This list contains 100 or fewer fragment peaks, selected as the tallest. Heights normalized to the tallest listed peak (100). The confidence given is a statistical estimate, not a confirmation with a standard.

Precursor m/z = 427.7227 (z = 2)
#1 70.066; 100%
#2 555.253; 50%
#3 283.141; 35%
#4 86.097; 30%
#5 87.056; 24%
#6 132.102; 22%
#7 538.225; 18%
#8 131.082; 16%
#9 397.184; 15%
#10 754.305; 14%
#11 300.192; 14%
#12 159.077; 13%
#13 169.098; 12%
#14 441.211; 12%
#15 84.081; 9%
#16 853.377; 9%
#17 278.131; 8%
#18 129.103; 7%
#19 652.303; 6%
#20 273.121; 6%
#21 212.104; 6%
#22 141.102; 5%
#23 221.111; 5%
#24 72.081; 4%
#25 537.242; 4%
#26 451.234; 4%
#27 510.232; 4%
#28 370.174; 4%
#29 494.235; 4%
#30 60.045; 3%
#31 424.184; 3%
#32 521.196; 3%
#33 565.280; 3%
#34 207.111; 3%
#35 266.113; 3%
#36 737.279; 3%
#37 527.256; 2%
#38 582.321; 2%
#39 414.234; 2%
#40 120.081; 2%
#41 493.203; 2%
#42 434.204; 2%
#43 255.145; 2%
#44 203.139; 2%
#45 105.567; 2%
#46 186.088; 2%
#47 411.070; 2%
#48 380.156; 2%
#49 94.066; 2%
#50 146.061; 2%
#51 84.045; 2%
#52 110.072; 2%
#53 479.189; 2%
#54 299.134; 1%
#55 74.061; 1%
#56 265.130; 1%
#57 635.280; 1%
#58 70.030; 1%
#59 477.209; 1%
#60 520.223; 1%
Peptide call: SANPANPAI, secure, 99%
PTMs: none; Calculated monoisotopic mass: 853.4294 Da; Precursor error: +1.7 ppm; Intensity explained: 79%; Bond coverage: 7 of 8; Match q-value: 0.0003; Observed mass: 853.431 Da
Matched peaks: 70.066 imm(P), 555.253 b6+, 283.141 ANP internal, 86.097 imm(L/I), 87.056 imm(N), 132.102 y1+, 538.225 b6-NH3+, 131.082 a2+, 397.184 NPAN internal, 300.192 y3+, 159.077 b2+, 169.098 PA internal, 441.211 b5+, 652.303 b7+, 273.121 b3+, 212.104 NP internal, 141.102 PA-CO internal, 537.242 b6-H2O+, 451.234 PANPA internal, 370.174 b4+, 60.045 a1+, 424.184 b5-NH3+, 527.256 a6+, 582.321 y6+, 414.234 y4+, 203.139 y2+, 186.088 AN internal, 635.280 b7-NH3+

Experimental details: Source species: Homo sapiens. Experimental condition: extract: MHC class I immunoprecipitated peptides. Prep note: protease digestion skipped. Instrument = orbitrap.